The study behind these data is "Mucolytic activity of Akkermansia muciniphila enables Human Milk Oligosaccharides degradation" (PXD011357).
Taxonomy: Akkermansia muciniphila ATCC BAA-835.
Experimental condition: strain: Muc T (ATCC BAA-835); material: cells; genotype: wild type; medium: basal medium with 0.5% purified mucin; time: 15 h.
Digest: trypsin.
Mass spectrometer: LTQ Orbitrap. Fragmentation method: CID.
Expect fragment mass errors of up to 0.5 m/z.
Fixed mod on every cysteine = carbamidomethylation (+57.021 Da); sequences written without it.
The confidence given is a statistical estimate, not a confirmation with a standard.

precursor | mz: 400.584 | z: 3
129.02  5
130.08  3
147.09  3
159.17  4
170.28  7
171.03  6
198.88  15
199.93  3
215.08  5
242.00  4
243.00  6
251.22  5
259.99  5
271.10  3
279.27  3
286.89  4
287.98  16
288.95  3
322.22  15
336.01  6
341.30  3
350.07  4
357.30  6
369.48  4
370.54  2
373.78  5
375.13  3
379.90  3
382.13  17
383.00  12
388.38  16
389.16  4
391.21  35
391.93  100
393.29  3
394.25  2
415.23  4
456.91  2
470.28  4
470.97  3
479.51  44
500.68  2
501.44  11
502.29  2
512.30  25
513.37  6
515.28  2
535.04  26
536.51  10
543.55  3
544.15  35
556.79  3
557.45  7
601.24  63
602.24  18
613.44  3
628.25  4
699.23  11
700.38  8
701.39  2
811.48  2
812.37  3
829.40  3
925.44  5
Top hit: IEKADAALLKK
Conf.: confident
Alternative assignments: none
Modifications: none
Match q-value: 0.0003
Protein's organism: Akkermansia muciniphila
Annotation:
* 147.09 = y1
* 279.27 = b5++
* 286.89 = y5++
* 322.22 = y6++
* 379.90 = y7++
* 388.38 = y3
* 479.51 = y9++
* 501.44 = y4
* 502.29 = y4 iso1
* 535.04 = y10-H2O++
* 544.15 = y10++
* 557.45 = b5
* 628.25 = b6
* 699.23 = b7
* 925.44 = b9